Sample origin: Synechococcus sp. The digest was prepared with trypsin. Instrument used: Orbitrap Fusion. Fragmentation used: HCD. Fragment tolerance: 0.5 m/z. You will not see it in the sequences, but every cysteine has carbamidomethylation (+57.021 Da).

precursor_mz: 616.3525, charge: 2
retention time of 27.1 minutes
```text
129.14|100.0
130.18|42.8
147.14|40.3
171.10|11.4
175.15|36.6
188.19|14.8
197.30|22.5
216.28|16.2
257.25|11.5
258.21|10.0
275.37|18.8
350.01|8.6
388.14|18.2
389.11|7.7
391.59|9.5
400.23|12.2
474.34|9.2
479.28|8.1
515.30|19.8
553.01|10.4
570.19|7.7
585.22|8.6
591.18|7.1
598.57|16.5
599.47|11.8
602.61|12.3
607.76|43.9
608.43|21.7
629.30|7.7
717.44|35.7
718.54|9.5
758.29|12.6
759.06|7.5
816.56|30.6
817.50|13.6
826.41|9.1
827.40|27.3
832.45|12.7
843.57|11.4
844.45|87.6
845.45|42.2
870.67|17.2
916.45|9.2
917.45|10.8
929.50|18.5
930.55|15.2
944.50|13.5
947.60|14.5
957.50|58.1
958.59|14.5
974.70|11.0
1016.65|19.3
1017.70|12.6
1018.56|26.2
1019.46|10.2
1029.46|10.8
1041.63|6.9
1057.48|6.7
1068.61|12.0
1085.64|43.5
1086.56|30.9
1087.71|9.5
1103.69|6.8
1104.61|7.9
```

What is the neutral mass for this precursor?
In daltons, 1230.690, from (m/z − 1.00728) × 2.

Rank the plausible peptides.
NTTERLELKK, probability 95%

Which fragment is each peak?
y1-H2O 129.14
b7 844.45
b8 957.50
prec-H2O^2+ 607.76
b9 1085.64
b7 iso1 845.45
y1 147.14
b9 iso1 1086.56
b7-NH3 827.40
y8 1016.65
y2 275.37
a8 929.50
a2 188.19
b8 iso1 958.59
y8 iso1 1017.70
b9-NH3 1068.61
y2-H2O 257.25
b7-H2O 826.41
b5-NH3 585.22
b8^2+ 479.28
a9 1057.48